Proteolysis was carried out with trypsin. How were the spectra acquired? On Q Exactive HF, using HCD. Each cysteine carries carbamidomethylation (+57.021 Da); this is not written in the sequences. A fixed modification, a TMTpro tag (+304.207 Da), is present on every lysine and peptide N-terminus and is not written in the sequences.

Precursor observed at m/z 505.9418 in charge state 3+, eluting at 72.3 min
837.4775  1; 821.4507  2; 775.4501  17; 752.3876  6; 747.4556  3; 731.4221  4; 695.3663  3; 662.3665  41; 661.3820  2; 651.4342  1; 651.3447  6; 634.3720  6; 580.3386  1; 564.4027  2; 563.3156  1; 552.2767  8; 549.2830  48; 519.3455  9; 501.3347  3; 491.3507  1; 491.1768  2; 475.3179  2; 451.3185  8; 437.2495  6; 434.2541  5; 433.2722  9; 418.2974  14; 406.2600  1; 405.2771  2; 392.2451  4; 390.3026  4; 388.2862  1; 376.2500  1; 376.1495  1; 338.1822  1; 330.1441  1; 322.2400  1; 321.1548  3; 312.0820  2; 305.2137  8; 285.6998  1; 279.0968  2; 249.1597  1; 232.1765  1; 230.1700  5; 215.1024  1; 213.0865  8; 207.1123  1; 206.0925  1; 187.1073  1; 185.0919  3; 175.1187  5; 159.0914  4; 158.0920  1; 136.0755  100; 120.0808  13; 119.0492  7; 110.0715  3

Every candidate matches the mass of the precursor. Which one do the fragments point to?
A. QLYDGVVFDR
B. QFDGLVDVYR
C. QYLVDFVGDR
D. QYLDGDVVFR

B, namely QFDGLVDVYR. Totals of matched b and y ions: 2 for A, 10 for B, 2 for C and 2 for D.

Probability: 99%
Annotated peaks: immonium Y at 136.0755, immonium F at 120.0808, b1 at 433.2722, y4 at 552.2767, intact tag at 305.2137, y3 at 437.2495, b4 at 752.3876, y5 at 651.3447, y1 at 175.1187, b3 at 695.3663, y2-NH3 at 321.1548, a1 at 405.2771, y7 at 821.4507, int. VD-CO at 187.1073, b2 at 580.3386, int. VD at 215.1024, y2 at 338.1822, y1-NH3 at 158.0920, b2-NH3 at 563.3156